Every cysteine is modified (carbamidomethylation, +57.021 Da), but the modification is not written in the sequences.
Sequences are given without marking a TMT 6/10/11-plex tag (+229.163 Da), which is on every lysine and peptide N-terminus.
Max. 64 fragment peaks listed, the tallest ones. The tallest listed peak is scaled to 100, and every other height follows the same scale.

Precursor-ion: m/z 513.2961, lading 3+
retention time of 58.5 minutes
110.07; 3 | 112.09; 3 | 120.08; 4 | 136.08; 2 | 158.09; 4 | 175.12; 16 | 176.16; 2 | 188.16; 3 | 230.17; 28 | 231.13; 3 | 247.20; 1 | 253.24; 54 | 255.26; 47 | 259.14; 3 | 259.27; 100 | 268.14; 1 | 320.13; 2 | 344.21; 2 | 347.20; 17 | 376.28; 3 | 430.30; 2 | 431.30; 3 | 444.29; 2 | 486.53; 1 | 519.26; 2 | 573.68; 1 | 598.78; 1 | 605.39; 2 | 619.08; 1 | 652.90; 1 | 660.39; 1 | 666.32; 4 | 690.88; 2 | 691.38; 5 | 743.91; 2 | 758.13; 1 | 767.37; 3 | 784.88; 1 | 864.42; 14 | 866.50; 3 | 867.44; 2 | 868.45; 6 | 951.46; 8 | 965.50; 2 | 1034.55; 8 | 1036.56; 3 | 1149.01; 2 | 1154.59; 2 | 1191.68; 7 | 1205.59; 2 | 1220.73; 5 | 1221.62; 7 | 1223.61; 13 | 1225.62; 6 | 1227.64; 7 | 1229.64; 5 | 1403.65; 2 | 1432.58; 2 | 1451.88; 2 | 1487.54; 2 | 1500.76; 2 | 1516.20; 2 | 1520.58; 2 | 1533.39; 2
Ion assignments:
ion	m/z
R-NH3 immonium	112.09
F immonium	120.08
y1-NH3+	158.09
y1+	175.12
intact tag	230.17
y2-NH3+	259.14
y3+	347.20
y5+	519.26
y6+	666.32
y7+	767.37
y8+	864.42
y9+	951.46
b7+	1191.68
Candidate peptides:
  KSPTFGDATR	near certain
Calculated mass: 1536.8666 Da | Precursor error: -0.1 ppm | Explained intensity: 25% | Backbone bonds with an ion: 7 of 9 | Measured neutral mass: 1536.866 Da | Order taken from the database: G6-D7, A8-T9

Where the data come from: Organism of origin: Mytilus galloprovincialis. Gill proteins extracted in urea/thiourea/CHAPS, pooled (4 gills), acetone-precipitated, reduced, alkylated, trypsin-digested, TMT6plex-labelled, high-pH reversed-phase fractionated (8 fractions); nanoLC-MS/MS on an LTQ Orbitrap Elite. Experimental condition: run type: fraction series; material: gills; mixed conditions: control, solvent control (acetone) and TDCPP 10 µg/L at 7 and 28 days; extract: high pH reversed-phase peptide fraction; fraction: fraction 6. For digestion, trypsin was used. Run on LTQ Orbitrap Elite.